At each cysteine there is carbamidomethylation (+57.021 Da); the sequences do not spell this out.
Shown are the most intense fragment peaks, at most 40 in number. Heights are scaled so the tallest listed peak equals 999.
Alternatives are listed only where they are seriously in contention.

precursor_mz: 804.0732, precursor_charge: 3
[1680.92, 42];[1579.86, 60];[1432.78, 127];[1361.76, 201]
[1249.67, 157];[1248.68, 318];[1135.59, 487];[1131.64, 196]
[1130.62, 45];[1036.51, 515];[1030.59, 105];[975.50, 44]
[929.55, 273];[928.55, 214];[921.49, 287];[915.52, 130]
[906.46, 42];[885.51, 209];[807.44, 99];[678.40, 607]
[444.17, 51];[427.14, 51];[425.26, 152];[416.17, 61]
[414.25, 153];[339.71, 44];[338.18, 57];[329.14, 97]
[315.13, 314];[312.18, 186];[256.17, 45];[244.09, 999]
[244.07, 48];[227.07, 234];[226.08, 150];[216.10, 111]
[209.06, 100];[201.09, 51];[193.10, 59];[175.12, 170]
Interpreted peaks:
y1	175.12
y2	312.18
y3	425.26
y6	678.40
y6 2+	339.71
y7	807.44
y8	921.49
y9	1036.51
y10	1135.59
y11	1248.68
y12	1361.76
y13	1432.78
y14	1579.86
y15	1680.92
b2	244.09
b3	315.13
b4	444.17
y18-NH3 2+	975.50
b2-H2O	226.08
b2-NH3	227.07
b4-NH3	427.14
a2	216.10
a4	416.17
internal-AE	201.09
internal-QAE	329.14
Possible peptides:
  DQAEQSATFALLVDNEPGVLHR	0.99
Modified residues: none
Mass error: +2.2 ppm
Bonds covered: 16 of 21
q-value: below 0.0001
Source protein: Acetolactate synthase small subunit (CCNA_02186, A0A0H3CBE5)
Position in protein: 19-40
Measured neutral mass: 2409.198 Da
Order not shown by the fragments: D1-Q2, Q5-A7, P17-V19

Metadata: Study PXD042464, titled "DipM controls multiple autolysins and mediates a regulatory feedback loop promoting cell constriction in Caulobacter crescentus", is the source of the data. Origin (species): Caulobacter vibrioides. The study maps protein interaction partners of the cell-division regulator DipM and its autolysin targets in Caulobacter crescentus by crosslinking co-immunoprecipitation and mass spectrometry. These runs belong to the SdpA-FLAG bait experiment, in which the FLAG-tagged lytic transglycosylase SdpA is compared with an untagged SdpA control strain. Experimental condition: strain: NA1000 derivative; material: cells; extract: anti-FLAG co-immunoprecipitation after formaldehyde crosslinking. The digestion used trypsin. The spectra come from Q Exactive Plus, and fragmentation was by HCD.